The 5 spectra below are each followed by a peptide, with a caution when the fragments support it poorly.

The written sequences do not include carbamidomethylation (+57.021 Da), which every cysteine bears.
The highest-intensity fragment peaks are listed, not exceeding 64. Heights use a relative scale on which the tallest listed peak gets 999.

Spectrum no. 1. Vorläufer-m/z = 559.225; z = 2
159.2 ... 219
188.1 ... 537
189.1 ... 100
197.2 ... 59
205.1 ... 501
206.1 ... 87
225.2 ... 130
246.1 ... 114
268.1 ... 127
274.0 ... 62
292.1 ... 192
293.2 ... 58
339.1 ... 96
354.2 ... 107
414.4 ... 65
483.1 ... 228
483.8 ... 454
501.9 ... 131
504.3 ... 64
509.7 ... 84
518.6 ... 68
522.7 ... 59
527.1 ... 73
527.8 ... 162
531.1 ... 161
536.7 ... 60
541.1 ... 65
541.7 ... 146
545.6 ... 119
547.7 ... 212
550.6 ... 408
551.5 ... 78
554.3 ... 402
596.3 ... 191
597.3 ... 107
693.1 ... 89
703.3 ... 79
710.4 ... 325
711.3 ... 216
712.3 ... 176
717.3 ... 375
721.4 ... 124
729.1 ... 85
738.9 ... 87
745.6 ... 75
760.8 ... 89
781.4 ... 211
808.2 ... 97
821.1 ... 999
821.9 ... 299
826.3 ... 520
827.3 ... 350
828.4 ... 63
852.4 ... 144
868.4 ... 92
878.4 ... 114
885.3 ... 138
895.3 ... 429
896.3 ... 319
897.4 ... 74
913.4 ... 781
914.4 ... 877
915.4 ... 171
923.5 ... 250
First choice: SHEELDDSW
P(correct): 99%
Matched intensity: 29% | Taxon: Homo sapiens | Termini: one end was not made by the enzyme
Assigned peaks:
159.2 ... 219 [imm W]
188.1 ... 537 [n/a]
189.1 ... 100 [n/a]
197.2 ... 59 [a2]
205.1 ... 501 [y1]
206.1 ... 87 [n/a]
225.2 ... 130 [b2]
246.1 ... 114 [n/a]
268.1 ... 127 [n/a]
274.0 ... 62 [y2-H2O]
292.1 ... 192 [y2]
293.2 ... 58 [n/a]
339.1 ... 96 [n/a]
354.2 ... 107 [b3]
414.4 ... 65 [n/a]
483.1 ... 228 [b4]
483.8 ... 454 [n/a]
501.9 ... 131 [n/a]
504.3 ... 64 [y4-H2O]
509.7 ... 84 [n/a]
518.6 ... 68 [n/a]
522.7 ... 59 [n/a]
527.1 ... 73 [n/a]
527.8 ... 162 [n/a]
531.1 ... 161 [n/a]
536.7 ... 60 [n/a]
541.1 ... 65 [n/a]
541.7 ... 146 [n/a]
545.6 ... 119 [n/a]
547.7 ... 212 [n/a]
550.6 ... 408 [precursor-H2O^2+]
551.5 ... 78 [n/a]
554.3 ... 402 [n/a]
596.3 ... 191 [b5]
597.3 ... 107 [n/a]
693.1 ... 89 [n/a]
703.3 ... 79 [n/a]
710.4 ... 325 [n/a]
711.3 ... 216 [n/a]
712.3 ... 176 [n/a]
717.3 ... 375 [n/a]
721.4 ... 124 [n/a]
729.1 ... 85 [n/a]
738.9 ... 87 [n/a]
745.6 ... 75 [n/a]
760.8 ... 89 [n/a]
781.4 ... 211 [n/a]
808.2 ... 97 [b7-H2O]
821.1 ... 999 [n/a]
821.9 ... 299 [n/a]
826.3 ... 520 [b7]
827.3 ... 350 [b7 isotope]
828.4 ... 63 [n/a]
852.4 ... 144 [n/a]
868.4 ... 92 [n/a]
878.4 ... 114 [n/a]
885.3 ... 138 [n/a]
895.3 ... 429 [n/a]
896.3 ... 319 [n/a]
897.4 ... 74 [n/a]
913.4 ... 781 [b8]
914.4 ... 877 [n/a]
915.4 ... 171 [n/a]
923.5 ... 250 [n/a]

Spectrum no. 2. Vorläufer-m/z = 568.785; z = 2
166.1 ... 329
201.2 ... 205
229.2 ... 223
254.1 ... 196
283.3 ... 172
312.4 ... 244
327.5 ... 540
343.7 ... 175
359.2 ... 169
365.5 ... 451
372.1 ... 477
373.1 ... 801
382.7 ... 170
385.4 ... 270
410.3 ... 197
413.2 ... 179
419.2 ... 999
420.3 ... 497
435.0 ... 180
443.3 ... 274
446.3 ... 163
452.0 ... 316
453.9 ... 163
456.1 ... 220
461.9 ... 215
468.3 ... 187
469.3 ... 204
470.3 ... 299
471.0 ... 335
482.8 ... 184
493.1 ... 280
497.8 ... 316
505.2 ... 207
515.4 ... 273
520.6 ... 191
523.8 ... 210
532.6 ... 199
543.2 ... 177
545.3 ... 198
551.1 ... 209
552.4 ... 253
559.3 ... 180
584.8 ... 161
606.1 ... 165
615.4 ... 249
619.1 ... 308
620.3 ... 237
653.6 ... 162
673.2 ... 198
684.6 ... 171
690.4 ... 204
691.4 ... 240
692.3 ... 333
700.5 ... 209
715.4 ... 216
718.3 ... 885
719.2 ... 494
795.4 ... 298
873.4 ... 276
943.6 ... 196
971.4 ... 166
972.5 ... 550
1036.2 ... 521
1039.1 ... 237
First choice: DLEFGGVPGVF
P(correct): 95%
Matched intensity: 21% | Taxon: Homo sapiens | Termini: one end was not made by the enzyme
Assigned peaks:
166.1 ... 329 [y1]
201.2 ... 205 [a2]
229.2 ... 223 [b2]
254.1 ... 196 [n/a]
283.3 ... 172 [n/a]
312.4 ... 244 [n/a]
327.5 ... 540 [n/a]
343.7 ... 175 [n/a]
359.2 ... 169 [n/a]
365.5 ... 451 [n/a]
372.1 ... 477 [n/a]
373.1 ... 801 [n/a]
382.7 ... 170 [n/a]
385.4 ... 270 [n/a]
410.3 ... 197 [n/a]
413.2 ... 179 [n/a]
419.2 ... 999 [y4]
420.3 ... 497 [n/a]
435.0 ... 180 [n/a]
443.3 ... 274 [n/a]
446.3 ... 163 [n/a]
452.0 ... 316 [n/a]
453.9 ... 163 [n/a]
456.1 ... 220 [n/a]
461.9 ... 215 [n/a]
468.3 ... 187 [n/a]
469.3 ... 204 [n/a]
470.3 ... 299 [n/a]
471.0 ... 335 [n/a]
482.8 ... 184 [n/a]
493.1 ... 280 [n/a]
497.8 ... 316 [n/a]
505.2 ... 207 [b4]
515.4 ... 273 [n/a]
520.6 ... 191 [n/a]
523.8 ... 210 [n/a]
532.6 ... 199 [n/a]
543.2 ... 177 [n/a]
545.3 ... 198 [n/a]
551.1 ... 209 [n/a]
552.4 ... 253 [n/a]
559.3 ... 180 [n/a]
584.8 ... 161 [n/a]
606.1 ... 165 [n/a]
615.4 ... 249 [n/a]
619.1 ... 308 [b6]
620.3 ... 237 [n/a]
653.6 ... 162 [n/a]
673.2 ... 198 [n/a]
684.6 ... 171 [n/a]
690.4 ... 204 [n/a]
691.4 ... 240 [n/a]
692.3 ... 333 [n/a]
700.5 ... 209 [n/a]
715.4 ... 216 [n/a]
718.3 ... 885 [b7]
719.2 ... 494 [b7 isotope]
795.4 ... 298 [n/a]
873.4 ... 276 [n/a]
943.6 ... 196 [n/a]
971.4 ... 166 [b10]
972.5 ... 550 [n/a]
1036.2 ... 521 [n/a]
1039.1 ... 237 [n/a]

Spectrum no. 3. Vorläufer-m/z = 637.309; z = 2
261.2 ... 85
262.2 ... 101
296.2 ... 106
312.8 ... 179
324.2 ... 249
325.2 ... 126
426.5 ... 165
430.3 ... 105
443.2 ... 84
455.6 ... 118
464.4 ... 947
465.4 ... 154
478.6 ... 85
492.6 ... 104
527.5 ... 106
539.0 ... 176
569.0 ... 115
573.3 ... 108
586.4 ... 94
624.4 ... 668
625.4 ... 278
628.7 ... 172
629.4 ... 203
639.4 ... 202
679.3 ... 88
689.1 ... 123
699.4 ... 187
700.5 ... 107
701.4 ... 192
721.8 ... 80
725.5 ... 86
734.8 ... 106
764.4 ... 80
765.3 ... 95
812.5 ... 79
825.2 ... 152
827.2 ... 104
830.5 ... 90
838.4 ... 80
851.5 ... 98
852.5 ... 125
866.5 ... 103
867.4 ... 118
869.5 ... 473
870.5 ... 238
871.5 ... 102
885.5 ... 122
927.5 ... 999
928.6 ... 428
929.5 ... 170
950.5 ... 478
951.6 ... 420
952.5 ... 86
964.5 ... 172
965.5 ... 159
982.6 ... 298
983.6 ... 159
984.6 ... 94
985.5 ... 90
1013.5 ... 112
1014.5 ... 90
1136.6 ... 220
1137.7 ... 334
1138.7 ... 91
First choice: HWWNELFNK
P(correct): 98%
Matched intensity: 23% | Taxon: Homo sapiens | Termini: one end was not made by the enzyme
Assigned peaks:
261.2 ... 85 [y2]
262.2 ... 101 [n/a]
296.2 ... 106 [a2]
312.8 ... 179 [n/a]
324.2 ... 249 [b2]
325.2 ... 126 [n/a]
426.5 ... 165 [n/a]
430.3 ... 105 [n/a]
443.2 ... 84 [n/a]
455.6 ... 118 [n/a]
464.4 ... 947 [n/a]
465.4 ... 154 [n/a]
478.6 ... 85 [n/a]
492.6 ... 104 [n/a]
527.5 ... 106 [n/a]
539.0 ... 176 [n/a]
569.0 ... 115 [y8^2+]
573.3 ... 108 [n/a]
586.4 ... 94 [n/a]
624.4 ... 668 [b4]
625.4 ... 278 [b4 isotope]
628.7 ... 172 [precursor-H2O^2+]
629.4 ... 203 [n/a]
639.4 ... 202 [n/a]
679.3 ... 88 [n/a]
689.1 ... 123 [n/a]
699.4 ... 187 [n/a]
700.5 ... 107 [n/a]
701.4 ... 192 [n/a]
721.8 ... 80 [n/a]
725.5 ... 86 [n/a]
734.8 ... 106 [n/a]
764.4 ... 80 [y6]
765.3 ... 95 [n/a]
812.5 ... 79 [n/a]
825.2 ... 152 [n/a]
827.2 ... 104 [n/a]
830.5 ... 90 [n/a]
838.4 ... 80 [n/a]
851.5 ... 98 [n/a]
852.5 ... 125 [n/a]
866.5 ... 103 [b6]
867.4 ... 118 [n/a]
869.5 ... 473 [n/a]
870.5 ... 238 [n/a]
871.5 ... 102 [n/a]
885.5 ... 122 [n/a]
927.5 ... 999 [n/a]
928.6 ... 428 [n/a]
929.5 ... 170 [n/a]
950.5 ... 478 [y7]
951.6 ... 420 [n/a]
952.5 ... 86 [n/a]
964.5 ... 172 [n/a]
965.5 ... 159 [n/a]
982.6 ... 298 [n/a]
983.6 ... 159 [n/a]
984.6 ... 94 [n/a]
985.5 ... 90 [n/a]
1013.5 ... 112 [b7]
1014.5 ... 90 [b7 isotope]
1136.6 ... 220 [y8]
1137.7 ... 334 [n/a]
1138.7 ... 91 [n/a]

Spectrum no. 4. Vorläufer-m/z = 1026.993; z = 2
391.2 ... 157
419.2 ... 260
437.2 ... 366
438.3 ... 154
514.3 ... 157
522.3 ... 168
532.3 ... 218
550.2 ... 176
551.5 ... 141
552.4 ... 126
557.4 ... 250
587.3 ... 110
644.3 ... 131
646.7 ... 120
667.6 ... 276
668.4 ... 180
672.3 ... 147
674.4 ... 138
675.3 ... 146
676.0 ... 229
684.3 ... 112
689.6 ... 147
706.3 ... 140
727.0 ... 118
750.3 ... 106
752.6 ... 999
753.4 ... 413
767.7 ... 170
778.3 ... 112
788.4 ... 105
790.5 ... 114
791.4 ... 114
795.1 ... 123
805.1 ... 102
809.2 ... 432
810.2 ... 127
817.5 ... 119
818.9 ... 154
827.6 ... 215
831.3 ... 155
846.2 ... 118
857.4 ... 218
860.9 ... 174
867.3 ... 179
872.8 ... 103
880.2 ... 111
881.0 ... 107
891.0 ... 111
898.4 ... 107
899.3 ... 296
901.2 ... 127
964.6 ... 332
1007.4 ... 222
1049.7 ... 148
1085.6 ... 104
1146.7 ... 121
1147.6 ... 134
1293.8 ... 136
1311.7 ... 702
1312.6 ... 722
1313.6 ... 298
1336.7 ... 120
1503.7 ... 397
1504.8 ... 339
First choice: ATTYIPLM(ox)DNADSSPVVDK
P(correct): 70%
Assigned peaks:
391.2 ... 157 [n/a]
419.2 ... 260 [b4-H2O]
437.2 ... 366 [b4]
438.3 ... 154 [n/a]
514.3 ... 157 [n/a]
522.3 ... 168 [a5]
532.3 ... 218 [b5-H2O]
550.2 ... 176 [b5]
551.5 ... 141 [n/a]
552.4 ... 126 [n/a]
557.4 ... 250 [y5]
587.3 ... 110 [n/a]
644.3 ... 131 [y6]
646.7 ... 120 [n/a]
667.6 ... 276 [n/a]
668.4 ... 180 [n/a]
672.3 ... 147 [n/a]
674.4 ... 138 [n/a]
675.3 ... 146 [n/a]
676.0 ... 229 [n/a]
684.3 ... 112 [n/a]
689.6 ... 147 [n/a]
706.3 ... 140 [n/a]
727.0 ... 118 [n/a]
750.3 ... 106 [n/a]
752.6 ... 999 [y14^2+]
753.4 ... 413 [n/a]
767.7 ... 170 [n/a]
778.3 ... 112 [n/a]
788.4 ... 105 [n/a]
790.5 ... 114 [n/a]
791.4 ... 114 [n/a]
795.1 ... 123 [n/a]
805.1 ... 102 [n/a]
809.2 ... 432 [y15^2+]
810.2 ... 127 [n/a]
817.5 ... 119 [n/a]
818.9 ... 154 [n/a]
827.6 ... 215 [n/a]
831.3 ... 155 [n/a]
846.2 ... 118 [y8]
857.4 ... 218 [n/a]
860.9 ... 174 [n/a]
867.3 ... 179 [n/a]
872.8 ... 103 [n/a]
880.2 ... 111 [n/a]
881.0 ... 107 [n/a]
891.0 ... 111 [n/a]
898.4 ... 107 [n/a]
899.3 ... 296 [n/a]
901.2 ... 127 [n/a]
964.6 ... 332 [n/a]
1007.4 ... 222 [n/a]
1049.7 ... 148 [n/a]
1085.6 ... 104 [n/a]
1146.7 ... 121 [y11]
1147.6 ... 134 [n/a]
1293.8 ... 136 [y12]
1311.7 ... 702 [n/a]
1312.6 ... 722 [n/a]
1313.6 ... 298 [n/a]
1336.7 ... 120 [n/a]
1503.7 ... 397 [y14]
1504.8 ... 339 [y14 isotope]

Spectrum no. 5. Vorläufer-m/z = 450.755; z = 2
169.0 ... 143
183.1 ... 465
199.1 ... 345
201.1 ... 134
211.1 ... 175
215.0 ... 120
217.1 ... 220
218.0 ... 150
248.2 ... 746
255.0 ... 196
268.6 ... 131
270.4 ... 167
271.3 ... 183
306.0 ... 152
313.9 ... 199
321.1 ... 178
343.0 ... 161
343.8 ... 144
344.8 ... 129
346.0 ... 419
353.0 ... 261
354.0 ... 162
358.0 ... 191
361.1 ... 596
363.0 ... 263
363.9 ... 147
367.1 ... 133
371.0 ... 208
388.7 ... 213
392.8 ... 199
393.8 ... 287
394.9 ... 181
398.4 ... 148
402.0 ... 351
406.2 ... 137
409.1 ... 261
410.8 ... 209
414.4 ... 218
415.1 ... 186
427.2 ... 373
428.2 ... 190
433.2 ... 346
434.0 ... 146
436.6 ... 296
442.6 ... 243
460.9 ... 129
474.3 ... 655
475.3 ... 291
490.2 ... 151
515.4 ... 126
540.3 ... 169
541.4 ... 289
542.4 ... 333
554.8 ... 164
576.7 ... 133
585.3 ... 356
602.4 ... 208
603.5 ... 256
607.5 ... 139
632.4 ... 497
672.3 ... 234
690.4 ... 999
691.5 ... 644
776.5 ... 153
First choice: EAIILDNL
P(correct): 90%
Matched intensity: 15% | Taxon: Homo sapiens | Termini: one end was not made by the enzyme
Assigned peaks:
169.0 ... 143 [n/a]
183.1 ... 465 [b2-H2O]
199.1 ... 345 [n/a]
201.1 ... 134 [b2]
211.1 ... 175 [n/a]
215.0 ... 120 [n/a]
217.1 ... 220 [n/a]
218.0 ... 150 [n/a]
248.2 ... 746 [n/a]
255.0 ... 196 [n/a]
268.6 ... 131 [n/a]
270.4 ... 167 [n/a]
271.3 ... 183 [n/a]
306.0 ... 152 [n/a]
313.9 ... 199 [n/a]
321.1 ... 178 [n/a]
343.0 ... 161 [n/a]
343.8 ... 144 [n/a]
344.8 ... 129 [n/a]
346.0 ... 419 [n/a]
353.0 ... 261 [n/a]
354.0 ... 162 [n/a]
358.0 ... 191 [n/a]
361.1 ... 596 [y3]
363.0 ... 263 [n/a]
363.9 ... 147 [n/a]
367.1 ... 133 [n/a]
371.0 ... 208 [n/a]
388.7 ... 213 [n/a]
392.8 ... 199 [n/a]
393.8 ... 287 [n/a]
394.9 ... 181 [n/a]
398.4 ... 148 [n/a]
402.0 ... 351 [n/a]
406.2 ... 137 [n/a]
409.1 ... 261 [n/a]
410.8 ... 209 [n/a]
414.4 ... 218 [n/a]
415.1 ... 186 [n/a]
427.2 ... 373 [b4]
428.2 ... 190 [n/a]
433.2 ... 346 [n/a]
434.0 ... 146 [n/a]
436.6 ... 296 [n/a]
442.6 ... 243 [n/a]
460.9 ... 129 [n/a]
474.3 ... 655 [y4]
475.3 ... 291 [n/a]
490.2 ... 151 [n/a]
515.4 ... 126 [n/a]
540.3 ... 169 [b5]
541.4 ... 289 [n/a]
542.4 ... 333 [n/a]
554.8 ... 164 [n/a]
576.7 ... 133 [n/a]
585.3 ... 356 [n/a]
602.4 ... 208 [n/a]
603.5 ... 256 [n/a]
607.5 ... 139 [n/a]
632.4 ... 497 [n/a]
672.3 ... 234 [n/a]
690.4 ... 999 [n/a]
691.5 ... 644 [n/a]
776.5 ... 153 [n/a]

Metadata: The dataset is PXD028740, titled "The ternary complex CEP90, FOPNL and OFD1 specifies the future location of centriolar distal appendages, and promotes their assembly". The sample is from Homo sapiens. Sample details: strain: HEK293 Flp-In T-REx; material: centrosome-nucleus complexes; extract: streptavidin pull-down (BioID). The protein sample was treated with trypsin for digestion. Peptides were fragmented with CID and the spectra were recorded on Orbitrap Fusion. Low-resolution MS/MS; allow 0.5 m/z on fragment masses.